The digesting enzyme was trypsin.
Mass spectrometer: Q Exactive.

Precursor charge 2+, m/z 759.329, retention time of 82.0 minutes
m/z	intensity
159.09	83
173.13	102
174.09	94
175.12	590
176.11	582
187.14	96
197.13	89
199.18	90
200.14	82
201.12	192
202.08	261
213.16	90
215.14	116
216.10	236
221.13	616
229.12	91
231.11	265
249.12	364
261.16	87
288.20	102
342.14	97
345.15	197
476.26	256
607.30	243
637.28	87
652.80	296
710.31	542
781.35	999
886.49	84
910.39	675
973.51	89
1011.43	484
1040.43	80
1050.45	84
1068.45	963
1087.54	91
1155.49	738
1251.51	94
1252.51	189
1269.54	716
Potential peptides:
* FTNSGTEACMGMLR [99%]
Formula: C61H100N18O21S3
Calculated mass: 1516.6473 Da
Bond coverage: 11 of 13
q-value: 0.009
Observed mass: 1516.643 Da
Annotated peaks:
- 175.12: y1
- 288.20: y2
- 476.26: y4
- 607.30: y5
- 710.31: y6
- 781.35: y7
- 910.39: y8
- 1011.43: y9
- 1068.45: y10
- 1155.49: y11
- 1269.54: y12
- 249.12: b2
- 1050.45: y10-H2O
- 1251.51: y12-H2O
- 1252.51: y12-NH3
- 231.11: b2-H2O
- 345.15: b3-H2O
- 221.13: a2
- 174.09: internal NS-CO
- 202.08: internal NS
- 216.10: internal TN